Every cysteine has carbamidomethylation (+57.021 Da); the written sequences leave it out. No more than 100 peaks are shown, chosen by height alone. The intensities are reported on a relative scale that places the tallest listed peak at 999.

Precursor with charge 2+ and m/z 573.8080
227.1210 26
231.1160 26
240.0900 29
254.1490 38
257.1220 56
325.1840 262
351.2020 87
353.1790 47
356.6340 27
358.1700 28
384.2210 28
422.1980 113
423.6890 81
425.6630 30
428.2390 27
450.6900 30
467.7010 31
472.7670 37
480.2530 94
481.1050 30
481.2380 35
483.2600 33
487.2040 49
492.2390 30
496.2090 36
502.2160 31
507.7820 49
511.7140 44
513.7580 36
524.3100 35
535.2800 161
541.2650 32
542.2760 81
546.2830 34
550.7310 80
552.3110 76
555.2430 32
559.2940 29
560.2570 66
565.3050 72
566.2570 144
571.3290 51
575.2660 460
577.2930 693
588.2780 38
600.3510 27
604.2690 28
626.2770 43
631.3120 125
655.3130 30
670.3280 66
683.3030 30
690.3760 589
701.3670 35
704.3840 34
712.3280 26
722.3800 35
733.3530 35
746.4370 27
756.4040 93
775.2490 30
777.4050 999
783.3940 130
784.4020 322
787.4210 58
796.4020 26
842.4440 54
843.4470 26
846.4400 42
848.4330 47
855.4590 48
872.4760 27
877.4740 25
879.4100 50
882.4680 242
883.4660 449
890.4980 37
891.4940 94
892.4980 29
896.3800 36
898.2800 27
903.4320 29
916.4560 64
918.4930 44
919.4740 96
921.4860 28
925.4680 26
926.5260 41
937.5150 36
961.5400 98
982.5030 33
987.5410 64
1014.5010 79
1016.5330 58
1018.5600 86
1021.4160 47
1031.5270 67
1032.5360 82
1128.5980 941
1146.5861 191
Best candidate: QGALSLPEFGK (confidence 0.99)
Monoisotopic mass: 1145.6081 Da; Precursor error: -5.8 ppm; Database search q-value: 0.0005; Protein match: Dolichyl-phosphate-mannose--protein mannosyltransferase (PDIGIT_LOCUS4581, A0A9W4XSU7); Protein's organism: Periconia digitata; Neutral mass: 1145.601 Da; Residues the ladder does not order: F9-K11
Explained peaks: 257.1220 b3, 351.2020 y3, 353.1790 b4-NH3, 472.7670 y9-NH3++, 480.2530 y4, 552.3110 b6-H2O, 559.2940 y5-H2O, 565.3050 precursor-NH3++, 577.2930 y5, 690.3760 y6, 777.4050 y7, 872.4760 y8-H2O, 890.4980 y8, 925.4680 b9-H2O, 961.5400 y9, 982.5030 b10-H2O, 1018.5600 y10

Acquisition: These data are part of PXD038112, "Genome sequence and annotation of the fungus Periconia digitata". This one is from Periconia digitata. Experimental condition: strain: Y3 (CNCM I-4278); material: mycelium. The enzyme used for digestion was trypsin. Instrument of acquisition: timsTOF Pro.